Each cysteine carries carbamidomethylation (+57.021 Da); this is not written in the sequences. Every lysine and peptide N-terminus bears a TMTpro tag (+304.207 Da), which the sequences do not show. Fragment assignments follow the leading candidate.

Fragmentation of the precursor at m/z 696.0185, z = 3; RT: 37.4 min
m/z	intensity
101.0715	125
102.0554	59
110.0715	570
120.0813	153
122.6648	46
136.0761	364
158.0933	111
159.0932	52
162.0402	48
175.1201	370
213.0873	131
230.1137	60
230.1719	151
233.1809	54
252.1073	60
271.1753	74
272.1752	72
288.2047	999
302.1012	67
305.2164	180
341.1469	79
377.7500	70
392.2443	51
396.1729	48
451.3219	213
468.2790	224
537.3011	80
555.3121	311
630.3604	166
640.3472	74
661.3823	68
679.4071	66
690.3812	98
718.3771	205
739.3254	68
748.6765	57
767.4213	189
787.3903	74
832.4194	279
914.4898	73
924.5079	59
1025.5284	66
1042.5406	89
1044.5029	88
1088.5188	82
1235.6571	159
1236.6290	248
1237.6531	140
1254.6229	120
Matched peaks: 175.1201 [y1] | 288.2047 [y2] | 630.3604 [y5] | 767.4213 [y6] | 914.4898 [y7] | 1042.5406 [y8] | 1254.6229 [y10] | 468.2790 [b1] | 555.3121 [b2] | 718.3771 [b3] | 832.4194 [b4] | 1044.5029 [b6] | 158.0933 [y1-17] | 271.1753 [y2-17] | 1025.5284 [y8-17] | 1236.6290 [y10-18] | 537.3011 [b2-18] | 690.3812 [a3] | 213.0873 [int. PD] | 341.1469 [int. PDQ] | 101.0715 [imm Q] | 110.0715 [imm H] | 120.0813 [imm F] | 136.0761 [imm Y] | 305.2164 [cleaved tag]
Top candidate: YSYNPDQFHNIDIR (prob. 0.99)
Precursor error: +4.6 ppm
Explained intensity: 74%
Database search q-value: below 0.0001
Source protein: E3 ubiquitin-protein ligase HECW1 (Hecw1, Q8K4P8)
Precursor neutral mass: 2085.034 Da
Residues the ladder does not order: P5-D6, N10-D12

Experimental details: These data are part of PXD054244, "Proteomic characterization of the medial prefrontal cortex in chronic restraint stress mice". Source species: Mus musculus. The sample: material: medial prefrontal cortex. The peptides come from proteins digested with trypsin. The peptides were measured on Orbitrap Fusion Lumos.